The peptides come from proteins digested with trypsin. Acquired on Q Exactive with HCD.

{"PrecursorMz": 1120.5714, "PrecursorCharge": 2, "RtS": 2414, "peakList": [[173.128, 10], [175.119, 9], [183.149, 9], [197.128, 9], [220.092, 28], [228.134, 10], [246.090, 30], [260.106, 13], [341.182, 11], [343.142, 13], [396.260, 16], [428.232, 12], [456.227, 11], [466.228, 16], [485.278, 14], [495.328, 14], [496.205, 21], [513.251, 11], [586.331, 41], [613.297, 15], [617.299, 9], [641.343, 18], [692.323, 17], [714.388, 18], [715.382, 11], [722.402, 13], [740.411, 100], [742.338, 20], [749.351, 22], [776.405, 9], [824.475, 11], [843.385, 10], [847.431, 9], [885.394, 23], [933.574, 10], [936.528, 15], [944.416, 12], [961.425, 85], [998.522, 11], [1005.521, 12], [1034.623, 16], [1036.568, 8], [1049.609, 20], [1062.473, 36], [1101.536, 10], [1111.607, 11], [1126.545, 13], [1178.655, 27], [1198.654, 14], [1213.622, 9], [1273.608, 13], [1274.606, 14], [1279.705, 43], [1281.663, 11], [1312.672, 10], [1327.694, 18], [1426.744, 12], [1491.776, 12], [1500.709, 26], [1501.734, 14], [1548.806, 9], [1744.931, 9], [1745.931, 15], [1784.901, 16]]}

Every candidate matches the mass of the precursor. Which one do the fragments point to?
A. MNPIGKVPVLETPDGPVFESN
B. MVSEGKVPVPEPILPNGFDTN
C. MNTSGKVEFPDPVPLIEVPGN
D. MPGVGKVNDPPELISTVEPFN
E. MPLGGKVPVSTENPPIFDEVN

Option A. The number of matched b and y ions is 21 for A, 3 for B, 1 for C, 0 for D and 3 for E.

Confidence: 0.99
Marked peaks:
- 197.128: internal VP
- 220.092: y2
- 246.090: b2
- 343.142: b3
- 396.260: internal PIGK
- 428.232: a4
- 456.227: b4
- 466.228: internal PDGPV
- 495.328: internal PIGKV
- 496.205: y4
- 513.251: b5
- 613.297: internal PDGPVF
- 641.343: b6
- 692.323: y6
- 722.402: b7-H2O
- 740.411: b7
- 749.351: y7
- 936.528: b9
- 961.425: y9
- 1049.609: b10
- 1062.473: y10
- 1178.655: b11
- 1279.705: b12
- 1491.776: b14
- 1500.709: y14
- 1548.806: b15
- 1744.931: b17
- 1745.931: b17 isotope
- 1784.901: y17